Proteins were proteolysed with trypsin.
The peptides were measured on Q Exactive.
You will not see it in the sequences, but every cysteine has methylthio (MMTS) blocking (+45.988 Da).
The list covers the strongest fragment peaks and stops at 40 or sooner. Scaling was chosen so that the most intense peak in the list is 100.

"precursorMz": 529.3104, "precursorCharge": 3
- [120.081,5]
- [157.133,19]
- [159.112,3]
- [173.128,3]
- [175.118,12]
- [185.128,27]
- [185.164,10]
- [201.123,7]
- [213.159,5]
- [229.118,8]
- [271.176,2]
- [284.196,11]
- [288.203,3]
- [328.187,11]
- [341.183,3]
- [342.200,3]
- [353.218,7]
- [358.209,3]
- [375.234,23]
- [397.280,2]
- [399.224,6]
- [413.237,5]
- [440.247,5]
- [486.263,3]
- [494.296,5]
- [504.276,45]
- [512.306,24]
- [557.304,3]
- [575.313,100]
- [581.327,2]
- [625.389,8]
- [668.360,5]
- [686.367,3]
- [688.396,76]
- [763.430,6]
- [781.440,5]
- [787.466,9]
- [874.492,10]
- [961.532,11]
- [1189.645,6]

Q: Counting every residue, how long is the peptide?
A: Residues: 15.

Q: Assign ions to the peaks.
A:
m/z 575.313: y5
m/z 688.396: y6
m/z 504.276: y4
m/z 185.128: b2
m/z 512.306: b5
m/z 375.234: y3
m/z 157.133: a2
m/z 175.118: y1
m/z 961.532: y9
m/z 328.187: internal VID
m/z 284.196: b3
m/z 874.492: y8
m/z 185.164: internal VI-CO
m/z 787.466: y7
m/z 625.389: b6
m/z 229.118: internal ID
m/z 201.123: internal IS
m/z 399.224: internal AVID
m/z 1189.645: y11
m/z 781.440: b8-H2O
m/z 213.159: internal VI
m/z 413.237: internal VLAE
m/z 494.296: b5-H2O
m/z 342.200: internal IDI
m/z 288.203: y2
m/z 486.263: y4-H2O
m/z 557.304: y5-H2O
m/z 358.209: y3-NH3
m/z 173.128: internal IS-CO
m/z 271.176: y2-NH3
m/z 397.280: b4

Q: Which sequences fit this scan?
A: LAVIDISSVLAESIR (0.99)

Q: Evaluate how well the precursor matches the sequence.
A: The theoretical m/z is 529.3102, which gives an error of +0.4 ppm.

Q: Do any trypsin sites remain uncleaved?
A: No missed sites.